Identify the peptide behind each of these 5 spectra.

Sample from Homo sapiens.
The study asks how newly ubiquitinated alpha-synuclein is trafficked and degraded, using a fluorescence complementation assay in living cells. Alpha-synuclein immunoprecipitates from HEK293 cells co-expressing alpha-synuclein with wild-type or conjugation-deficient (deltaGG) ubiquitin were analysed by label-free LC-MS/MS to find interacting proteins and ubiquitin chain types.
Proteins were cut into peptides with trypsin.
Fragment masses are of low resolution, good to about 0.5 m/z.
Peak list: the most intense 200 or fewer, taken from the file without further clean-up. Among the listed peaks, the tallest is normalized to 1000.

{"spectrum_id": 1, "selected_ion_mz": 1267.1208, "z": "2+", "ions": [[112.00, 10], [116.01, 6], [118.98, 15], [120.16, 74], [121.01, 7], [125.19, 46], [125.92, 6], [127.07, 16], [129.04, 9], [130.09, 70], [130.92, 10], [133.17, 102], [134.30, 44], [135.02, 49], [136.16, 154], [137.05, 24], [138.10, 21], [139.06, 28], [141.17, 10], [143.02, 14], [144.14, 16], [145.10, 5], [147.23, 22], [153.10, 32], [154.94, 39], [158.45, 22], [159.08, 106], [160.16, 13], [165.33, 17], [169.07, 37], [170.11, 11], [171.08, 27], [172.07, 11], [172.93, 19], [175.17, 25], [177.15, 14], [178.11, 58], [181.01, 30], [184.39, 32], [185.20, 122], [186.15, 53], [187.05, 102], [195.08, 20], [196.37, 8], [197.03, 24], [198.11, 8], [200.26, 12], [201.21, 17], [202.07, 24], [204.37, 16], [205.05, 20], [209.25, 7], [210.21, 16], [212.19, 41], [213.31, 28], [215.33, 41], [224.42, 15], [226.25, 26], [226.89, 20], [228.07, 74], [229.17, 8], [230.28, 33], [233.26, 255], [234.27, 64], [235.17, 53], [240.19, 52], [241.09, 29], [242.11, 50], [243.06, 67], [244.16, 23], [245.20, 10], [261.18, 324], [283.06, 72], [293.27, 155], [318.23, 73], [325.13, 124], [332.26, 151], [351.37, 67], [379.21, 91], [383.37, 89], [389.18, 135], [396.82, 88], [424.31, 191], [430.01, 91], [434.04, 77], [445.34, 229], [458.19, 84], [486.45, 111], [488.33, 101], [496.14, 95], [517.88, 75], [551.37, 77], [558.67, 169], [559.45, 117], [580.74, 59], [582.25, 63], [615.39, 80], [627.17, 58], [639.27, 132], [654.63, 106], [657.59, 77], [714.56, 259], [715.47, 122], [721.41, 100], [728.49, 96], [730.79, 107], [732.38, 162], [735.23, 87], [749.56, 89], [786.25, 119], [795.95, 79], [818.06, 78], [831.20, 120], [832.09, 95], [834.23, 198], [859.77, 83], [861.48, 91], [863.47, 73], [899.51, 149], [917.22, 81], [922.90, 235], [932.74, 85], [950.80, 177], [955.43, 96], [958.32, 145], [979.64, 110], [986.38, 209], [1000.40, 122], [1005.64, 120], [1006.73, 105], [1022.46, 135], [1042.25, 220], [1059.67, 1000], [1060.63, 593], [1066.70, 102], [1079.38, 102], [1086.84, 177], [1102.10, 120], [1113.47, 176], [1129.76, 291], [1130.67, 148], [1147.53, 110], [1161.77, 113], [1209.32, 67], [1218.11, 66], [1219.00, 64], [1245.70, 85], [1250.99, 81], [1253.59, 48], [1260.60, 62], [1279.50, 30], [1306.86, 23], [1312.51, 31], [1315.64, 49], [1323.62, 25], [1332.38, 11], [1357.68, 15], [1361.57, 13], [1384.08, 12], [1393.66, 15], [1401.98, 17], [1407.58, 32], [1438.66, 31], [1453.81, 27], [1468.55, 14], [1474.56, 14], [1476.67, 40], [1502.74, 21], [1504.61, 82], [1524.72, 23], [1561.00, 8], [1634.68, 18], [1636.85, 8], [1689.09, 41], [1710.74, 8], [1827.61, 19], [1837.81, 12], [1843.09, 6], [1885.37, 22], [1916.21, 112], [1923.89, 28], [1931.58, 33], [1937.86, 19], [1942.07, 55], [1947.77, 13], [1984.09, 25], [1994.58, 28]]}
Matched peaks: 1059.67 y10, 1060.63 y10 M+1, 261.18 b2, 714.56 y7, 233.26 a2, 445.34 y4, 424.31 b3, 136.16 imm Y, 332.26 y3, 899.51 b8, 715.47 y7 M+1, 861.48 y8, 818.06 y14^2, 657.59 y6, 130.09 y1-NH3, 147.23 y1, 1361.57 b11
Assignment: FIYEGSSDFSC[+125.0477]LPTFGVIIGQK
ID confidence: probable

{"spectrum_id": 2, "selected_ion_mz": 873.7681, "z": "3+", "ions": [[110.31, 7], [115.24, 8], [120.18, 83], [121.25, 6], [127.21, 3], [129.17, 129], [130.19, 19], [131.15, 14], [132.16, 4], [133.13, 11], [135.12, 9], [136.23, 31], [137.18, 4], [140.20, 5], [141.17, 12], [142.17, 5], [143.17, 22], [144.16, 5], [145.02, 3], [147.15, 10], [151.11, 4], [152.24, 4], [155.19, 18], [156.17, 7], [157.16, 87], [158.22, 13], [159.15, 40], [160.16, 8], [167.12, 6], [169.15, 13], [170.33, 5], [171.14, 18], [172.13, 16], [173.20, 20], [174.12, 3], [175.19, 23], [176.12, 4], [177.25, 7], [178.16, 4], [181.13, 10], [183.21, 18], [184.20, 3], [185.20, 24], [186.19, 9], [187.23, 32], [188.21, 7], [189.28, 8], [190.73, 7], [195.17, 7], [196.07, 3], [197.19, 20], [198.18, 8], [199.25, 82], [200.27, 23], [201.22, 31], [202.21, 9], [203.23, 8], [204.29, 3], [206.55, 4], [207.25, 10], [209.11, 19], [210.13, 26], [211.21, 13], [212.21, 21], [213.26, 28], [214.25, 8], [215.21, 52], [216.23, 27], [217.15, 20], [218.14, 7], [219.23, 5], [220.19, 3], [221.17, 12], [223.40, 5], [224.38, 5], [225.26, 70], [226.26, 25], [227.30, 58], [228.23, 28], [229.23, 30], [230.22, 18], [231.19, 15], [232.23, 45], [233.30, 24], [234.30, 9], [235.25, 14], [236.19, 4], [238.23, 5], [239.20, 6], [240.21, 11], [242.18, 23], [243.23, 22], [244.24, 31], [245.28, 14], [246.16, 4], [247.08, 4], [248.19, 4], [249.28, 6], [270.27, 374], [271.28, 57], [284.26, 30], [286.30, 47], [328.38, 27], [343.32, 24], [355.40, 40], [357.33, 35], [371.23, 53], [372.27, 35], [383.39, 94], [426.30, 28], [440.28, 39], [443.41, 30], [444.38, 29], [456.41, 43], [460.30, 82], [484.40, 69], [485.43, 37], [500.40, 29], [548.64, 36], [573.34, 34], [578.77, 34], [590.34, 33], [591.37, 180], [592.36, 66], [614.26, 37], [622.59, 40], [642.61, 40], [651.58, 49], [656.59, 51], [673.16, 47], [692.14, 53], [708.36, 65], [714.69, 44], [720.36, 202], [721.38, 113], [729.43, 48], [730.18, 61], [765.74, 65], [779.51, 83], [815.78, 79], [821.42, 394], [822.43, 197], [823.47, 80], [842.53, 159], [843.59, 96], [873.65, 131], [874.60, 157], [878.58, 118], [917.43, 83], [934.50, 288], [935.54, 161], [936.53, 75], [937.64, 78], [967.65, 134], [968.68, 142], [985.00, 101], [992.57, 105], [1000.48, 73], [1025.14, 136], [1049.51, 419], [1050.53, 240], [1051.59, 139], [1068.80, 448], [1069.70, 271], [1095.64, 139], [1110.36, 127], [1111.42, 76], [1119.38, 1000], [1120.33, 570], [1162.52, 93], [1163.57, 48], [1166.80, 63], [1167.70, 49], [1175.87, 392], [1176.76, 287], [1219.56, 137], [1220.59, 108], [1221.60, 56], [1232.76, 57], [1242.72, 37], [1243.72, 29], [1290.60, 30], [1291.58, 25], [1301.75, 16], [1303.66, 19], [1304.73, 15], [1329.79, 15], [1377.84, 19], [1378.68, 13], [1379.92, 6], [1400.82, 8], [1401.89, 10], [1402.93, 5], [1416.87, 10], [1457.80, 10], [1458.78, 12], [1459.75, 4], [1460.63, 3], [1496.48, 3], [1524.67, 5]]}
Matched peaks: 1119.38 y20^2, 1068.80 y19^2, 1049.51 y8, 821.42 y6, 1175.87 y21^2, 270.27 b3, 934.50 y7, 1050.53 y8 M+1, 720.36 y5, 822.43 y6 M+1, 591.37 y4, 935.54 y7 M+1, 842.53 b8, 968.68 a10, 1095.64 b11, 1219.56 y10, 1025.14 y18^2, 967.65 y17^2, 129.17 a2, 721.38 y5 M+1, 1220.59 y10 M+1, 383.39 b4, 1162.52 y9, 157.16 b2, 917.43 y7-NH3, 120.18 imm F, 460.30 y3, 484.40 b5, 592.36 y4 M+1, 215.21 y2-NH3, 1163.57 y9 M+1, 729.43 b15^2, 232.23 y2, 456.41 a5, 1242.72 b12, 573.34 y4-H2O, 1290.60 y11, 1243.72 b12 M+1, 1291.58 y11 M+1, 175.19 y1
Assignment: GVILTSDRPGVFSAGLDLTEMC[+125.0477]GR
ID confidence: probable

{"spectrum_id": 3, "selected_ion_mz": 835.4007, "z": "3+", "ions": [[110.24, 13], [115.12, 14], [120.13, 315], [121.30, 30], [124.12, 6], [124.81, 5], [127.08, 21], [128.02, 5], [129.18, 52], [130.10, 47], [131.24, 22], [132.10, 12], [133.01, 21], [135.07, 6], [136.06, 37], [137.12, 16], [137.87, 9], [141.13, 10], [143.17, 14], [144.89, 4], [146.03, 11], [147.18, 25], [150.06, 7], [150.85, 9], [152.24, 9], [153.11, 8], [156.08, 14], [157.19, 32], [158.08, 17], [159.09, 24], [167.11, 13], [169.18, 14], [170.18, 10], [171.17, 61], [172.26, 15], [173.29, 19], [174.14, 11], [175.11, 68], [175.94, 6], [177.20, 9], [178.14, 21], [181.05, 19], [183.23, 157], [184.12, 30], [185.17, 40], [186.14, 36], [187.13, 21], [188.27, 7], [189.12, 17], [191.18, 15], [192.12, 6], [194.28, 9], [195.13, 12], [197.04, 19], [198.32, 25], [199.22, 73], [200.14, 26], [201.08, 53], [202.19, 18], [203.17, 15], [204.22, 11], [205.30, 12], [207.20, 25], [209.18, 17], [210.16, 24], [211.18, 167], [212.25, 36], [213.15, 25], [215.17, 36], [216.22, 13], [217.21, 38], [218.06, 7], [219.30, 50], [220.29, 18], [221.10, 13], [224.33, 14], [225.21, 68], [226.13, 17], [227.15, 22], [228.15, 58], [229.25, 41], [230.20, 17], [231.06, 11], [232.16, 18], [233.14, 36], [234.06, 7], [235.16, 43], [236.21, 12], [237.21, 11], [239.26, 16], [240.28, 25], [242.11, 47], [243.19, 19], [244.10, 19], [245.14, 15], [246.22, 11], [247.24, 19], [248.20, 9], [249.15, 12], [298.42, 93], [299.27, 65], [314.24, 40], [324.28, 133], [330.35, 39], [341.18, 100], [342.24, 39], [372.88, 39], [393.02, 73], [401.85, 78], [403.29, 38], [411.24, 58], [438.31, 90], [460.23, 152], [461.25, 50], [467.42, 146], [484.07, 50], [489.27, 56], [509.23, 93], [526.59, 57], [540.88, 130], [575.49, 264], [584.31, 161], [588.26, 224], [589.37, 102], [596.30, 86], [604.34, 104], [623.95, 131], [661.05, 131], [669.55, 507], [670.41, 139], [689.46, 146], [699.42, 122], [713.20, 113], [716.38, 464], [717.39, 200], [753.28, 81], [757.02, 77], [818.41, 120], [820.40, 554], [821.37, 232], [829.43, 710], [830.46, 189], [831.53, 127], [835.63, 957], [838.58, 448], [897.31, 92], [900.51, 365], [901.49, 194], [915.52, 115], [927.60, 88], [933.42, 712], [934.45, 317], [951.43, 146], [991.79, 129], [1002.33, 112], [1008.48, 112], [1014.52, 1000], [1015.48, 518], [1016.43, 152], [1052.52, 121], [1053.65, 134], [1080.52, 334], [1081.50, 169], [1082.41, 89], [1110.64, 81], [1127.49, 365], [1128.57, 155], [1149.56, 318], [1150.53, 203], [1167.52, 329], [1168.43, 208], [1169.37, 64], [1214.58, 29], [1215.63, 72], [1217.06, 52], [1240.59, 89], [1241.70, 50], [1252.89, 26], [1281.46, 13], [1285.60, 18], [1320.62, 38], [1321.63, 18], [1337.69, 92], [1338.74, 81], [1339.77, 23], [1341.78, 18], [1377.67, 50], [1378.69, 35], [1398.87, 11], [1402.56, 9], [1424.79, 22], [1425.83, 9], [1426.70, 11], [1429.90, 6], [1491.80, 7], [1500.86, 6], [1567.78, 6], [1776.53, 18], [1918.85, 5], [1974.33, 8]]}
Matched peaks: 1014.52 y8, 933.42 b8, 829.43 y6, 820.40 b7, 1015.48 y8 M+1, 669.55 y11^2, 716.38 y5, 838.58 b15^2, 900.51 y7, 1127.49 y9, 1080.52 b9, 1167.52 b10, 1149.56 b10-H2O, 934.45 b8 M+1, 120.13 imm F, 575.49 b10-H2O^2, 821.37 b7 M+1, 588.26 y4, 1168.43 b10 M+1, 1150.53 b10-H2O M+1, 717.39 y5 M+1, 901.49 y7 M+1, 830.46 y6 M+1, 1081.50 b9 M+1, 584.31 b10^2, 1128.57 y9 M+1, 460.23 y3, 689.46 b12^2, 467.42 b8^2, 951.43 y16^2, 623.95 b11-H2O^2, 540.88 b9^2, 1052.52 a9, 713.20 y12^2, 1008.48 y17^2, 604.34 b5, 589.37 y4 M+1, 1337.69 y11, 1240.59 y10, 1338.74 y11 M+1, 1110.64 y9-NH3, 225.21 b2, 175.11 y1, 489.27 b4, 1241.70 y10 M+1, 1377.67 b12, 403.29 y2, 136.06 imm Y, 1378.69 b12 M+1, 157.19 y1-H2O, 207.20 b2-H2O, 1424.79 y12, 1425.83 y12 M+1
Assignment: HSTYDTDLFSPLLNAIQQGC[+125.0477]R
ID confidence: probable

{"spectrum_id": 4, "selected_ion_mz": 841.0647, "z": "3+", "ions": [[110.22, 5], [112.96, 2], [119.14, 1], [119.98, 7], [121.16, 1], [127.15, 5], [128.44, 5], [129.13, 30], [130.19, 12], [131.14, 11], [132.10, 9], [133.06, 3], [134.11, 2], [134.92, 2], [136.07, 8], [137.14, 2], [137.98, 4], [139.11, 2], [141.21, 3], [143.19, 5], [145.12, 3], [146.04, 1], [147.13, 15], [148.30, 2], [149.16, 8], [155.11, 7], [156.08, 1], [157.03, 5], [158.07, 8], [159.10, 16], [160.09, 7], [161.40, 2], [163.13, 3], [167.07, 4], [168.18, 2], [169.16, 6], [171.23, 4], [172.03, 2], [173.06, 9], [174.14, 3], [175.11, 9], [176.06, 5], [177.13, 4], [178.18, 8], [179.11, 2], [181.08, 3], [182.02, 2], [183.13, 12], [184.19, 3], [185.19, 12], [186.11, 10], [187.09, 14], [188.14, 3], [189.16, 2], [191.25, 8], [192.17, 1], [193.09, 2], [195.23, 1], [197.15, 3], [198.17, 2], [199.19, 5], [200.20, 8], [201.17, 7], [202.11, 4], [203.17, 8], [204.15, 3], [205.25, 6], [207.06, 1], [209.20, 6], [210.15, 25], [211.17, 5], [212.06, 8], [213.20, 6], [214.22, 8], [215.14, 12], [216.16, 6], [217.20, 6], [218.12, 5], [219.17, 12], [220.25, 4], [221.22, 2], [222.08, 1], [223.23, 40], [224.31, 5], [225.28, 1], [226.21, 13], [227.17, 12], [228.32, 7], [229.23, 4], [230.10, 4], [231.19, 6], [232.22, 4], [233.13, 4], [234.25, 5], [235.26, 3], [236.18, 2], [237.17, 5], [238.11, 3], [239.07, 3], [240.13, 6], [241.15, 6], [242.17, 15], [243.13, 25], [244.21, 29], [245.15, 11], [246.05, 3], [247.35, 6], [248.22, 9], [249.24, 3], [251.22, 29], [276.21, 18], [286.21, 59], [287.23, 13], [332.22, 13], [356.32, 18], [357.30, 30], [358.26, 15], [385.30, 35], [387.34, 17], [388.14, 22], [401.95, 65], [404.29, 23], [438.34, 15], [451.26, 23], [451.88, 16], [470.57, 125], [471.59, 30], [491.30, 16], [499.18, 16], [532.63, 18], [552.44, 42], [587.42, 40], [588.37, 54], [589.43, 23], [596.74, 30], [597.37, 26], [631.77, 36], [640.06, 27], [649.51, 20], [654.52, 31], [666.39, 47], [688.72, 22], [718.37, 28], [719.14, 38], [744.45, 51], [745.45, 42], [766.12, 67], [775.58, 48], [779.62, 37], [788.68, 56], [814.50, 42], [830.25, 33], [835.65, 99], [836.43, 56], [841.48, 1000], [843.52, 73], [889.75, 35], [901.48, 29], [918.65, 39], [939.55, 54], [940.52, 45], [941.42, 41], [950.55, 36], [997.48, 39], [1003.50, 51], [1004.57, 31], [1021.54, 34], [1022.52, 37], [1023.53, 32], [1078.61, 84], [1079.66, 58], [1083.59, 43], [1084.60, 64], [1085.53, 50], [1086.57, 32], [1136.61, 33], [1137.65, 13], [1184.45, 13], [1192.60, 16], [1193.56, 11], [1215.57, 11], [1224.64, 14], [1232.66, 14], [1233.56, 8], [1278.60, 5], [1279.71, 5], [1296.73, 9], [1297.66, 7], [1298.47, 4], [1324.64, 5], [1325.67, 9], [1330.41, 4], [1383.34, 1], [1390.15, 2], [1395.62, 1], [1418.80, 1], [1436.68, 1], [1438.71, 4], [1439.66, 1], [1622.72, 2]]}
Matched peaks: 1078.61 y18^2, 843.52 y8, 401.95 b6^2, 588.37 y5, 744.45 y7, 775.58 b12^2, 223.23 a2, 889.75 b14^2, 596.74 b9^2, 129.13 y1-H2O, 251.22 b2, 901.48 b7, 718.37 b11^2, 404.29 y3, 589.43 y5 M+1, 451.26 b7^2, 276.21 y2, 147.13 y1, 1215.57 y11, 136.07 imm Y
Assignment: HIDC[+125.0477]AHVYQNENEVGVAIQEK
ID confidence: probable

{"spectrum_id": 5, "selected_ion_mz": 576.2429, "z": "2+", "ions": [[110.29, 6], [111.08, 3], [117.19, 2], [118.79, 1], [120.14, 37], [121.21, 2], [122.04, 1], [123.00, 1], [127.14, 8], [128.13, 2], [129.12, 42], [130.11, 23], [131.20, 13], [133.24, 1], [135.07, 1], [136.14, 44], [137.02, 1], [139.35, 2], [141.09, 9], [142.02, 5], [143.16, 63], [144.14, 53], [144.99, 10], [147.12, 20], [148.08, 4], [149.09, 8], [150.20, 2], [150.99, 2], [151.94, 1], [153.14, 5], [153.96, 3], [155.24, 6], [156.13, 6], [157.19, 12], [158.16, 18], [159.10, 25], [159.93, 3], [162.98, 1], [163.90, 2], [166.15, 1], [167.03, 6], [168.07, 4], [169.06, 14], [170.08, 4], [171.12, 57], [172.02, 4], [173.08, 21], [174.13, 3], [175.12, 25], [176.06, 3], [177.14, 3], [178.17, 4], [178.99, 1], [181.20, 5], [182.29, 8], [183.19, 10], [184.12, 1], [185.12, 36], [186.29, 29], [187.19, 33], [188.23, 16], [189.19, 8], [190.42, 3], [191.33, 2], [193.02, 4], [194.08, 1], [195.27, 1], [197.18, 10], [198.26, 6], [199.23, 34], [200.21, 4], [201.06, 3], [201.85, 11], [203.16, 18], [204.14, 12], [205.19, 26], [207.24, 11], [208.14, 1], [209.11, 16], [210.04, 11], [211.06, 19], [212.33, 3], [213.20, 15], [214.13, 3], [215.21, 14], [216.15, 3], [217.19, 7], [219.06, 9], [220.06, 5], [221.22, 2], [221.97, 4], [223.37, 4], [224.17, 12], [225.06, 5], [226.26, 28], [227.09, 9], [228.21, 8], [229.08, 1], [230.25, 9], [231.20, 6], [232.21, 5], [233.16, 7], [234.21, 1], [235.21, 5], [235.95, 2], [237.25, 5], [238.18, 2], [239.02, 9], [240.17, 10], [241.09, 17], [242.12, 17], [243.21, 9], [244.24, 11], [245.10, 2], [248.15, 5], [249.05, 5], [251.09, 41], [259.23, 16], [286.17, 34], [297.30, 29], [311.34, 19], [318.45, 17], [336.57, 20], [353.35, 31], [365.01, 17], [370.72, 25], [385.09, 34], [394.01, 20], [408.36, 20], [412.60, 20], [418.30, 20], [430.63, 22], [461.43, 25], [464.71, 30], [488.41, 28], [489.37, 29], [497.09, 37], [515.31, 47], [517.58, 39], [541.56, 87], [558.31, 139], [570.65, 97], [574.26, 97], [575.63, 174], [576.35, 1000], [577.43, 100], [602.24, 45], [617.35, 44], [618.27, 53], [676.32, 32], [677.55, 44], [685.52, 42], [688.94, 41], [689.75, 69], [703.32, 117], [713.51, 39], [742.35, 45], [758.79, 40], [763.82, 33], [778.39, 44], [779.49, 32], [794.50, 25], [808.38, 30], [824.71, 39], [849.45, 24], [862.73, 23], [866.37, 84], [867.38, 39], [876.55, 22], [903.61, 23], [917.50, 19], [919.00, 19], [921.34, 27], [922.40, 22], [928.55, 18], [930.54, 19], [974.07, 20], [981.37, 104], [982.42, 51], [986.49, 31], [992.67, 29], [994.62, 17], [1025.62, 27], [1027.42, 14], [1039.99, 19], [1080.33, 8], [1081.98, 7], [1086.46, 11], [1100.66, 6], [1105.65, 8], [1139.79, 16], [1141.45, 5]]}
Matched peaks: 703.32 y6, 981.37 y8, 866.37 y7, 143.16 a2, 171.12 b2, 982.42 y8 M+1, 136.14 imm Y, 867.38 y7 M+1, 286.17 b3, 175.12 y1, 158.16 y1-NH3, 153.14 b2-H2O
Assignment: GLDYEGGGC[+125.0477]R
ID confidence: probable